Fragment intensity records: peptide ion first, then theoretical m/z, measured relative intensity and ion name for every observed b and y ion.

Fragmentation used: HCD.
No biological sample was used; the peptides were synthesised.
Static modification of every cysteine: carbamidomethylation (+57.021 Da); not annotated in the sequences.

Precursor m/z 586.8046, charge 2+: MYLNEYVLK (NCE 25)
    147.113,"50" "y1"
    260.197,"60" "y2"
    295.111,"430" "b2"
    359.265,"30" "y3"
    408.195,"80" "b3"
    439.753,"40" "y7²⁺"
    521.284,"80" "y8²⁺"
    522.238,"10" "b4"
    522.329,"50" "y4"
    651.371,"60" "y5"
    765.414,"420" "y6"
    878.498,"999" "y7"
    913.412,"20" "b7"
    1041.562,"370" "y8"

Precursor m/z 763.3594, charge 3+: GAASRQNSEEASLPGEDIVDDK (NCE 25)
    262.140,"30" "y2"
    377.167,"20" "y3"
    451.210,"20" "b9²⁺"
    476.235,"30" "y4"
    494.235,"440" "y9²⁺"
    515.731,"110" "b10²⁺"
    550.777,"40" "y10²⁺"
    551.250,"100" "b11²⁺"
    589.319,"20" "y5"
    594.766,"180" "b12²⁺"
    651.308,"60" "b13²⁺"
    685.338,"20" "b7"
    704.346,"20" "y6"
    772.370,"20" "b8"
    833.389,"10" "y7"
    890.410,"50" "y8"
    901.412,"40" "b9"
    987.463,"999" "y9"
    1030.455,"30" "b10"
    1100.547,"40" "y10"
    1101.492,"20" "b11"
    1187.579,"50" "y11"
    1188.524,"60" "b12"
    1258.616,"10" "y12"
    1301.608,"130" "b13"

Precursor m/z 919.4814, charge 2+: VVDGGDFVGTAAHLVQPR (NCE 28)
    199.144,"71" "b2"
    272.172,"321" "y2"
    314.171,"36" "b3"
    400.230,"321" "y3"
    499.299,"178" "y4"
    525.296,"71" "y10²⁺"
    543.241,"107" "b6"
    574.830,"71" "y11²⁺"
    612.383,"214" "y5"
    648.365,"214" "y12²⁺"
    690.309,"250" "b7"
    705.878,"36" "y13²⁺"
    734.389,"71" "y14²⁺"
    749.442,"285" "y6"
    762.900,"321" "y15²⁺"
    789.378,"107" "b8"
    820.413,"392" "y16²⁺"
    869.947,"107" "y17²⁺"
    891.516,"214" "y8"
    992.564,"178" "y9"
    1049.585,"999" "y10"
    1148.653,"321" "y11"
    1226.580,"71" "b13"
    1295.722,"107" "y12"
    1339.664,"71" "b14"
    1410.749,"36" "y13"
    1438.733,"71" "b15"
    1566.791,"71" "b16"
    1639.819,"71" "y16"

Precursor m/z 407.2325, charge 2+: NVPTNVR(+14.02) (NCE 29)
    189.135,"100" "y1"
    214.119,"110" "b2"
    288.203,"10" "y2"
    300.677,"340" "y5²⁺"
    350.211,"20" "y6²⁺"
    402.246,"70" "y3"
    412.219,"30" "b4"
    503.294,"170" "y4"
    600.346,"999" "y5"
    625.330,"20" "b6"

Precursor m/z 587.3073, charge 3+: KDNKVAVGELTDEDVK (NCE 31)
    147.113,"210" "y1"
    244.129,"40" "b2"
    246.181,"310" "y2"
    328.690,"60" "b6²⁺"
    353.666,"50" "y6²⁺"
    358.172,"70" "b3"
    361.208,"70" "y3"
    378.224,"70" "b7²⁺"
    406.735,"40" "b8²⁺"
    410.208,"70" "y7²⁺"
    471.256,"230" "b9²⁺"
    486.267,"50" "b4"
    490.251,"150" "y4"
    527.798,"60" "b10²⁺"
    552.775,"20" "y10²⁺"
    578.322,"60" "b11²⁺"
    585.336,"140" "b5"
    605.278,"340" "y5"
    635.836,"20" "b12²⁺"
    656.373,"480" "b6"
    701.875,"10" "y13²⁺"
    706.325,"999" "y6"
    755.441,"310" "b7"
    757.870,"20" "b14²⁺"
    812.462,"130" "b8"
    819.409,"430" "y7"
    941.505,"300" "b9"
    948.452,"90" "y8"
    1005.474,"420" "y9"
    1054.589,"40" "b10"
    1104.542,"40" "y10"
    1175.579,"20" "y11"

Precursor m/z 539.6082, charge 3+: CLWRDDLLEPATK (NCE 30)
    147.113,"180" "y1"
    208.629,"60" "y4²⁺"
    248.160,"200" "y2"
    274.122,"110" "b2"
    308.655,"30" "b4²⁺"
    319.198,"70" "y3"
    416.250,"819" "y4"
    423.682,"260" "b6²⁺"
    480.224,"60" "b7²⁺"
    545.293,"210" "y5"
    579.312,"140" "y10²⁺"
    658.377,"280" "y6"
    672.351,"999" "y11²⁺"
    728.893,"160" "y12²⁺"
    771.461,"70" "y7"
    846.356,"380" "b6"
    959.440,"350" "b7"
    1072.524,"70" "b8"
    1201.567,"60" "b9"

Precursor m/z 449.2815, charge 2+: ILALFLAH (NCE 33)
    156.077,"999" "y1"
    227.114,"599" "y2"
    227.175,"539" "b2"
    298.213,"170" "b3"
    340.198,"250" "y3"
    487.266,"240" "y4"
    600.350,"150" "y5"
    671.388,"470" "y6"
    784.472,"170" "y7"

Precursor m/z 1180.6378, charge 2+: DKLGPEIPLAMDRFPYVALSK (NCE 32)
    147.113,"40" "y1"
    234.145,"150" "y2"
    244.129,"110" "b2"
    347.229,"100" "y3"
    357.213,"140" "b3"
    414.235,"120" "b4"
    418.266,"190" "y4"
    517.334,"70" "y5"
    583.318,"10" "b11²⁺"
    640.330,"180" "b6"
    753.414,"460" "b7"
    777.451,"80" "y7"
    792.416,"20" "b14²⁺"
    804.434,"100" "y14²⁺"
    850.467,"40" "b8"
    860.976,"40" "y15²⁺"
    922.474,"40" "b16²⁺"
    924.519,"30" "y8"
    963.551,"40" "b9"
    972.008,"70" "b17²⁺"
    974.024,"140" "y17²⁺"
    1002.535,"310" "y18²⁺"
    1007.527,"180" "b18²⁺"
    1034.588,"20" "b10"
    1059.077,"210" "y19²⁺"
    1064.069,"210" "b19²⁺"
    1080.620,"200" "y9"
    1107.585,"100" "b20²⁺"
    1123.124,"220" "y20²⁺"
    1165.629,"30" "b11"
    1195.647,"50" "y10"
    1280.656,"80" "b12"
    1326.688,"80" "y11"
    1397.725,"90" "y12"
    1436.757,"20" "b13"
    1510.809,"40" "y13"
    1583.825,"30" "b14"
    1607.861,"999" "y14"
    1720.945,"80" "y15"
    1943.010,"20" "b17"
    1947.041,"80" "y17"

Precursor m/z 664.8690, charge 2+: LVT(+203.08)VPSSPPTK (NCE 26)
    213.160,"240" "b2"
    357.195,"150" "y7²⁺"
    442.266,"200" "y4"
    529.298,"30" "y5"
    616.330,"20" "y6"
    713.383,"999" "y7"
    812.451,"120" "y8"
    1116.578,"30" "y9"

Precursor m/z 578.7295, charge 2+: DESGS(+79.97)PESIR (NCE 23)
    175.119,"120" "y1"
    245.077,"809" "b2"
    288.203,"60" "y2"
    332.109,"180" "b3"
    375.235,"130" "y3"
    389.130,"40" "b4"
    456.695,"679" "y8²⁺"
    601.330,"599" "y5"
    768.329,"130" "y6"
    782.224,"20" "b7"
    825.350,"360" "y7"
    912.382,"999" "y8"

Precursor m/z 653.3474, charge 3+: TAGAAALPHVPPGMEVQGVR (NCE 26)
    173.092,"200" "b2"
    175.119,"10" "y1"
    230.114,"100" "b3"
    301.151,"50" "b4"
    344.193,"60" "y6²⁺"
    372.188,"30" "b5"
    486.750,"20" "y9²⁺"
    535.277,"330" "y10²⁺"
    653.340,"999" "y12²⁺"
    701.867,"180" "y13²⁺"
    758.409,"50" "y14²⁺"
    790.421,"10" "b9"
    793.927,"110" "y15²⁺"
    829.446,"180" "y16²⁺"
    864.964,"80" "y17²⁺"
    875.440,"40" "y8"
    889.489,"60" "b10"
    893.475,"480" "y18²⁺"
    928.994,"30" "y19²⁺"
    972.493,"30" "y9"
    1069.546,"380" "y10"
    1168.614,"10" "y11"
    1402.726,"20" "y13"

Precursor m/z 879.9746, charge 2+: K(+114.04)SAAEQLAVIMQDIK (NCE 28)
    147.113,"390" "y1"
    260.197,"609" "y2"
    401.214,"300" "b3"
    472.251,"490" "b4"
    601.294,"320" "b5"
    634.323,"949" "y5"
    729.353,"390" "b6"
    747.407,"819" "y6"
    842.437,"579" "b7"
    846.475,"779" "y7"
    913.474,"390" "b8"
    917.512,"999" "y8"
    1012.542,"769" "b9"
    1030.597,"579" "y9"
    1125.626,"619" "b10"
    1158.655,"629" "y10"
    1287.698,"619" "y11"
    1358.735,"519" "y12"
    1429.772,"659" "y13"

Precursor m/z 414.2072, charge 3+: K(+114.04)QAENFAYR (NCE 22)
    175.119,"170" "y1"
    205.113,"50" "y3²⁺"
    278.648,"90" "y4²⁺"
    335.669,"50" "y5²⁺"
    338.182,"789" "y2"
    371.204,"180" "b2"
    409.219,"999" "y3"
    416.701,"60" "b6²⁺"
    442.241,"180" "b3"
    556.288,"360" "y4"
    670.331,"230" "y5"
    685.326,"549" "b5"
    799.373,"40" "y6"
    832.395,"80" "b6"